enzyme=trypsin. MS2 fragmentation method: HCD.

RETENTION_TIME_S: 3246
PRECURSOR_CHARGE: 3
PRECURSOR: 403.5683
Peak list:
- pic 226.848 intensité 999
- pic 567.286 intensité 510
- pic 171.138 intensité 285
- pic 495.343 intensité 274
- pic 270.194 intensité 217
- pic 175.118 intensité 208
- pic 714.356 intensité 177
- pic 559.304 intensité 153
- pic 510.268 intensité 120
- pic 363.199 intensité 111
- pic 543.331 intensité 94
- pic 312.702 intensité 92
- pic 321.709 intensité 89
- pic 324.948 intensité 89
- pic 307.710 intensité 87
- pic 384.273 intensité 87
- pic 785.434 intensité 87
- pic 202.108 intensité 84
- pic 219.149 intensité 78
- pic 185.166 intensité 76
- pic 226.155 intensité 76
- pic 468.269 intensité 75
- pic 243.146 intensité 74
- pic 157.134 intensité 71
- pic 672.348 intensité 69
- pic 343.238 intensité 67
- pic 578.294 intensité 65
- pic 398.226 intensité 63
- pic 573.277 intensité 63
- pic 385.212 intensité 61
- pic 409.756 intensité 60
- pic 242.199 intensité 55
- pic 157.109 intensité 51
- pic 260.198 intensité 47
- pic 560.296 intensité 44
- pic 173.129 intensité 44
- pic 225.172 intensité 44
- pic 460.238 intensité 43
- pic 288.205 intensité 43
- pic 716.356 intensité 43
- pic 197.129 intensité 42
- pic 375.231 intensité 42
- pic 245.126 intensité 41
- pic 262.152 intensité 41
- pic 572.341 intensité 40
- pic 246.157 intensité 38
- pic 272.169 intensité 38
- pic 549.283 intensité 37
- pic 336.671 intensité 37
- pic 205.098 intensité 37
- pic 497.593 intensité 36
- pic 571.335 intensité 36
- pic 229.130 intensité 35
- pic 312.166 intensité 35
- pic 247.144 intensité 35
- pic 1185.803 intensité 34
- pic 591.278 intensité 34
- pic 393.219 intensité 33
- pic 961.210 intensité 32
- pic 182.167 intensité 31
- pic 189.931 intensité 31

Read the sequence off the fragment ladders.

The precursor is at m/z 403.5683, its charge is 3+, and its neutral mass is 1207.683 Da.

For the y series, read from the C-terminus and start from water plus a proton (19.018):
y1 175.118: +156.100 = R
y2 262.152: +87.034 = S
y3 363.199: +101.047 = T
y4 510.268: +147.069 = F
y5 567.286: +57.018 = G
y6 714.356: +147.070 = F
MH+ exceeds the last y ion by 494.33, corresponding to a gap, left open

b series, N-terminal end first, starting from the mass of a proton (1.007):
b2 270.194: +269.187 = a gap that may be L/I + R (this step gives no order)
b4 495.343: +225.149 = a gap that may be K + P (this step gives no order)

These singly charged ions give only part of the sequence: <269.187><225.149>FGFTSR.

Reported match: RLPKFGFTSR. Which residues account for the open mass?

269.187 = RL (calculated 269.185)
225.149 = PK (calculated 225.148)
The whole peptide comes to 1207.683 Da, against 1207.683 measured.

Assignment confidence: high, 99%
Ion assignments: 175.118 -> y1, 262.152 -> y2, 363.199 -> y3, 510.268 -> y4, 567.286 -> y5, 714.356 -> y6, 270.194 -> b2, 495.343 -> b4, 321.709 -> b5++, 157.109 -> y1-H2O, 245.126 -> y2-NH3, 549.283 -> y5-H2O, 312.702 -> b5-H2O++, 242.199 -> a2